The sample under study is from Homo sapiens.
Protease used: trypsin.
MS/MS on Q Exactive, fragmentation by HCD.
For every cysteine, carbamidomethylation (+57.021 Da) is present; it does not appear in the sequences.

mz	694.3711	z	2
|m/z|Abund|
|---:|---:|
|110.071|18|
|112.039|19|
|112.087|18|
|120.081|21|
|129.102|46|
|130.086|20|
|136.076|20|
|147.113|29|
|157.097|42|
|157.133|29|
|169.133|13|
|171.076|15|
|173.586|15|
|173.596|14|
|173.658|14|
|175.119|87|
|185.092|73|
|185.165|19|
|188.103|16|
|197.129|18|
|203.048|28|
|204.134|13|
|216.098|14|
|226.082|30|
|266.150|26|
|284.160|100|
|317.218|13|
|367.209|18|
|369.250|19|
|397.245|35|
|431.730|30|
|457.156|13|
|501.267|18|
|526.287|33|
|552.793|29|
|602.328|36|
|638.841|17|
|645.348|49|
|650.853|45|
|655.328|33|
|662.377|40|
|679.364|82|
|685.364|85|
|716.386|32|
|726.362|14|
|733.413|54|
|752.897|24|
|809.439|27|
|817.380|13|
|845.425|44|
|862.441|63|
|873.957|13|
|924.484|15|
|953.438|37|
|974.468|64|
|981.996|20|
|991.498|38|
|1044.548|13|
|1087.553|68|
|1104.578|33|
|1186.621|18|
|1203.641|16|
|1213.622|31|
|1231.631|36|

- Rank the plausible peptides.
  SPVLEEAPFSRR (99%)

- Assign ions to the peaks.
  175.119 y1, 662.377 y5, 733.413 y6, 367.209 y6 2+, 431.730 y7 2+, 991.498 y8, 1104.578 y9, 552.793 y9 2+, 1203.641 y10, 602.328 y10 2+, 650.853 y11 2+, 185.092 b2, 284.160 b3, 397.245 b4, 526.287 b5, 655.328 b6, 726.362 b7, 1213.622 b11, 645.348 y5-NH3, 716.386 y6-NH3, 845.425 y7-NH3, 974.468 y8-NH3, 1087.553 y9-NH3, 1186.621 y10-NH3, 266.150 b3-H2O, 157.097 a2, 369.250 a4, 685.364 parent-H2O 2+, 169.133 int PV-CO, 197.129 int PV, 112.087 R-NH3 immonium, 120.081 F immonium